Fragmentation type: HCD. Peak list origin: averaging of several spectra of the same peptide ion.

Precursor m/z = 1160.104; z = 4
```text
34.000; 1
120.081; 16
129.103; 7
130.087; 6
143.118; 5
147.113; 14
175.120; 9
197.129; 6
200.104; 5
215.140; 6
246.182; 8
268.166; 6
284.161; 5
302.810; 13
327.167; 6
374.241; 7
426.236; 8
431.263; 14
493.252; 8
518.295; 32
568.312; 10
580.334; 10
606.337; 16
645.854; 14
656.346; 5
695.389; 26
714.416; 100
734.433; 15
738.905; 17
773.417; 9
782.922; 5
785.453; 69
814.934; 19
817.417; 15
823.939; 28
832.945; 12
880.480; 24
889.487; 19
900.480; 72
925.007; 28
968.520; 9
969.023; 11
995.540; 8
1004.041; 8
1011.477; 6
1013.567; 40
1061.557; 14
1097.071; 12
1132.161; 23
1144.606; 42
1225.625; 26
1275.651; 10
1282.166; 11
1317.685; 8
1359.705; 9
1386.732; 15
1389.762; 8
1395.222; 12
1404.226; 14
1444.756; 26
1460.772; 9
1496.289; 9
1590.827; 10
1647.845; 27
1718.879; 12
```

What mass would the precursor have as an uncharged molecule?
By the relation M = (m/z − 1.00728) × 4, M is 4636.387 Da.

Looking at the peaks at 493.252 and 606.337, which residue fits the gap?
The gap equals 113.085 and corresponds to leucine or isoleucine (L/I), which has a residue mass of 113.084.

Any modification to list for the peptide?
No, none to report.

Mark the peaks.
147.113 (y1 +K) | 246.182 (y2 +V) | 374.241 (y4 +GA) | 431.263 (y5 +G) | 518.295 (y6 +S) | 714.416 (y8 +PV) | 785.453 (y9 +A) | 900.480 (y10 +D) | 1013.567 (y11 +L) | 1144.606 (y12 +M) | 1386.732 (y14 +LE) | 1590.827 (y16 +FG) | 1647.845 (y17 +G) | 1718.879 (y18 +A) | 493.252 (b5) | 606.337 (b6 +L) | 734.433 (b7 +K) | 580.334 (b12 2+) | 645.854 (b13 2+ +M) | 1389.762 (b14 +V) | 695.389 (b14 2+) | 738.905 (b15 2+ +S) | 832.945 (b17 2+ +ST) | 889.487 (b18 2+ +I) | 925.007 (b19 2+ +A) | 968.520 (b20 2+ +S) | 1004.041 (b21 2+ +A) | 1061.557 (b22 2+ +D) | 1097.071 (b23 2+ +A) | 1225.625 (b25 2+ +QE) | 817.417 (b25 3+) | 1282.166 (b26 2+ +I) | 1317.685 (b27 2+ +A) | 130.087 (y1-NH3) | 773.417 (b16-H2O 2+) | 823.939 (b17-H2O 2+) | 880.480 (b18-H2O 2+) | 1359.705 (b28-NH3 2+) | 129.103 (a2) | 197.129 (internal PV) | 200.104 (internal AQ) | 215.140 (internal TI) | 268.166 (internal APV) | 284.161 (internal PVS) | 327.167 (internal PGTA) | 426.236 (internal PGTAV) | 120.081 (imm(F)) | 969.023 (b20 2+ M+1)

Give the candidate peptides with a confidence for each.
GVAQHLKPGTAVMVSSTIASADAQEIATALAGFGLEMLDAPVSGGAVK
Match confidence: firm

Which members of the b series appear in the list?
b5, b6, b7, b12, b13, b14, b15, b17, b18, b19, b20, b21, b22, b23, b25, b26 and b27.

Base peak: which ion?
The signal at m/z 714.416 corresponds to y8, namely the last 8 residues (PVSGGAVK), charge 1+.

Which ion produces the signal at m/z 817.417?
The annotation at m/z 817.417 is b25 3+, which stands for the first 25 residues (GVAQHLKPGTAVMVSSTIASADAQE), charge 3+.

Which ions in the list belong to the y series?
y1, y2, y4, y5, y6, y8, y9, y10, y11, y12, y14, y16, y17 and y18.